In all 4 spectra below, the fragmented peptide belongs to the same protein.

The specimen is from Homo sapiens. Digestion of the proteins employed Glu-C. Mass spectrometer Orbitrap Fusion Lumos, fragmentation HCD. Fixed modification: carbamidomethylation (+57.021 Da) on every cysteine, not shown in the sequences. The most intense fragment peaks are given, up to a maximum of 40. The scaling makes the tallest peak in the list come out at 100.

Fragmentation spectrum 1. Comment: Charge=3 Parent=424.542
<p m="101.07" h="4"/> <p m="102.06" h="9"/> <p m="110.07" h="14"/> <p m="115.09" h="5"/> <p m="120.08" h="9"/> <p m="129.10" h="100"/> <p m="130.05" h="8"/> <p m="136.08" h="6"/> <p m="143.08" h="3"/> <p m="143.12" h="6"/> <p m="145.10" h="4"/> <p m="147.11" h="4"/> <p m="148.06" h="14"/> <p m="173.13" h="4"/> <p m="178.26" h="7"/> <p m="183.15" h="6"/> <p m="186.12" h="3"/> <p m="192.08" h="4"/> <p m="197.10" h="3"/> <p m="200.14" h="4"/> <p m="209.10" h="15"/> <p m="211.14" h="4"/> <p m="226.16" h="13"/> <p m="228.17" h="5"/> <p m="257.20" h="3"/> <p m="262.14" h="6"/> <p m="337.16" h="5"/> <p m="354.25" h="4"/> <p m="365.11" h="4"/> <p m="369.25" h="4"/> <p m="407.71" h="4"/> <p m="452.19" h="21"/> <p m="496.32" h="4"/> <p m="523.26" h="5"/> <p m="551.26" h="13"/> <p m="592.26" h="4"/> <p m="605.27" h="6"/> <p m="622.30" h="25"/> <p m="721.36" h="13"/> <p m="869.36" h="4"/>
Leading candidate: AHQDVVGRFNE (confident)
Labelled peaks: y_1 (148.06) | y_5 (622.30) | y_6 (721.36) | b_2 (209.10) | b_3 (337.16) | b_4 (452.19) | b_5 (551.26) | y_1-H2O (130.05) | y_5-NH3 (605.27) | y_9-H2O²⁺ (523.26) | imm(Q) (101.07) | imm(E) (102.06) | imm(H) (110.07) | imm(F) (120.08)

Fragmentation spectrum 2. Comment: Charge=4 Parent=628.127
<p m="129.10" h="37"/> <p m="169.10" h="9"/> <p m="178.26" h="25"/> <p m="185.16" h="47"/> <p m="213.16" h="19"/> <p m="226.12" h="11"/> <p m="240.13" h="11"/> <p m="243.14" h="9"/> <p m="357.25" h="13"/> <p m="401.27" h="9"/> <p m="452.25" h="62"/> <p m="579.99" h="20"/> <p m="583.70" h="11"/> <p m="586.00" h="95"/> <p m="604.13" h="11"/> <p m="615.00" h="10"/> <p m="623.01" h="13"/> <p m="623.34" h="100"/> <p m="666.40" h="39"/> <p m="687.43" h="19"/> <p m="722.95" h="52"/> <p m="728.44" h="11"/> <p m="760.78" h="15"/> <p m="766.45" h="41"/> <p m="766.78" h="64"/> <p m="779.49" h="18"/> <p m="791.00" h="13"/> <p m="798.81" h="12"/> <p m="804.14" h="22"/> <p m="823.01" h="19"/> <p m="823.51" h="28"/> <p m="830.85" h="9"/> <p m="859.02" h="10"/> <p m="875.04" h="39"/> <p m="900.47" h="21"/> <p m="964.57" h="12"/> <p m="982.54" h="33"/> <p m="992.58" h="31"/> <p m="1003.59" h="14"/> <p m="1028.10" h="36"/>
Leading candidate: VLNKAGPNASIISLKSDKKRKLE (confident)
Labelled peaks: y_6²⁺ (401.27) | y_8 (1003.59) | y_11²⁺ (666.40) | y_12²⁺ (722.95) | y_13²⁺ (779.49) | y_14²⁺ (823.01) | y_18²⁺ (992.58) | y_19²⁺ (1028.10) | y_20³⁺ (728.44) | y_21³⁺ (766.45) | y_22³⁺ (804.14) | b_2 (213.16) | a_2 (185.16) | int. AGP (226.12) | y_21³⁺ isotope (766.78) | y_14²⁺ isotope (823.51)

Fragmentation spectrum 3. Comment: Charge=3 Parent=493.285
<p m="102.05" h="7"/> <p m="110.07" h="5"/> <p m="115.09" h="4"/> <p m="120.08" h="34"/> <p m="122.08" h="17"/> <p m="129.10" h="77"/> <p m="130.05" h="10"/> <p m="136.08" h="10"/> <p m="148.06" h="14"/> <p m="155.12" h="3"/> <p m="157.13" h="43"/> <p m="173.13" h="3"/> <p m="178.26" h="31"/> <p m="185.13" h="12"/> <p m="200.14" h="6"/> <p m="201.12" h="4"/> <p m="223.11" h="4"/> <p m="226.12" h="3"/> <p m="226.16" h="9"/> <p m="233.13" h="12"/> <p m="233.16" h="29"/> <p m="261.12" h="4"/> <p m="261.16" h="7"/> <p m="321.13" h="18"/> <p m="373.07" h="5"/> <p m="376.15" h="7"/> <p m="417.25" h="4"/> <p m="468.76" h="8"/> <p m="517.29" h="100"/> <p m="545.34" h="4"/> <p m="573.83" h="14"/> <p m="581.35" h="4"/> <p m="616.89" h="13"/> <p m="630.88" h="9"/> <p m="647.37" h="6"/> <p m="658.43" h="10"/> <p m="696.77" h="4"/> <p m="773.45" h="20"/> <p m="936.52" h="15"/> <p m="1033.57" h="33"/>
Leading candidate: ALFLPYDLKRLE (confident)
Labelled peaks: y_1 (148.06) | y_3 (417.25) | y_4 (545.34) | y_5 (658.43) | y_6 (773.45) | y_7 (936.52) | y_7²⁺ (468.76) | y_8 (1033.57) | y_8²⁺ (517.29) | y_9²⁺ (573.83) | y_10²⁺ (647.37) | b_2 (185.13) | y_1-H2O (130.05) | a_2 (157.13) | int. PY-CO (233.13) | int. LF-CO (233.16) | int. PY (261.12) | int. LF (261.16) | int. PYD (376.15) | imm(E) (102.05) | imm(F) (120.08) | imm(Y) (136.08)

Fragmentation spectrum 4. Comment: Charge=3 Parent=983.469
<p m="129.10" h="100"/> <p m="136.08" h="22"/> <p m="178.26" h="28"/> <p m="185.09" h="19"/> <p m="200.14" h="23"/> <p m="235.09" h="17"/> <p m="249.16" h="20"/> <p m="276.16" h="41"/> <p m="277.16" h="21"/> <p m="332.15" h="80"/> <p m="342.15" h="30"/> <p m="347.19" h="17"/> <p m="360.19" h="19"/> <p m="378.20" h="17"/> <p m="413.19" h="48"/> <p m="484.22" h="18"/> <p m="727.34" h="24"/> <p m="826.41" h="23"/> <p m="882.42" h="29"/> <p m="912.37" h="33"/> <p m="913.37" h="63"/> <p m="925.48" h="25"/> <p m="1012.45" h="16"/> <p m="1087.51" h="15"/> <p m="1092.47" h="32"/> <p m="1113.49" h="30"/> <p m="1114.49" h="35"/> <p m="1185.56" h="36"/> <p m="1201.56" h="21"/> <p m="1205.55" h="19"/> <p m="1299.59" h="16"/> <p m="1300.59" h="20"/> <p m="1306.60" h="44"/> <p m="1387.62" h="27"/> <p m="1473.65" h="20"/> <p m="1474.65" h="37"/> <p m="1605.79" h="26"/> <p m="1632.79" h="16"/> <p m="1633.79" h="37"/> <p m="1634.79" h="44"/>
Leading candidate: [Gln->pyro-Glu]-QMVAAKDVVMEPTMKTLSDDLDEAAKE (confident)
Labelled peaks: y_2 (276.16) | y_3 (347.19) | y_10 (1092.47) | y_11 (1205.55) | y_12 (1306.60) | y_16²⁺ (882.42) | b_3 (342.15) | b_4 (413.19) | b_5 (484.22) | b_7 (727.34) | b_8 (826.41) | b_9 (925.48) | b_11 (1185.56) | b_20²⁺ (1087.51) | b_22²⁺ (1201.56)

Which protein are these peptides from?
RNA cytidine acetyltransferase (NAT10, Q9H0A0).

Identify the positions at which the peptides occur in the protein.
AHQDVVGRFNE (175-185), ALFLPYDLKRLE (815-826), QMVAAKDVVMEPTMKTLSDDLDEAAKE (917-943), VLNKAGPNASIISLKSDKKRKLE (975-997).

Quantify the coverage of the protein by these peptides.
7% of the sequence (73 out of 1025 residues).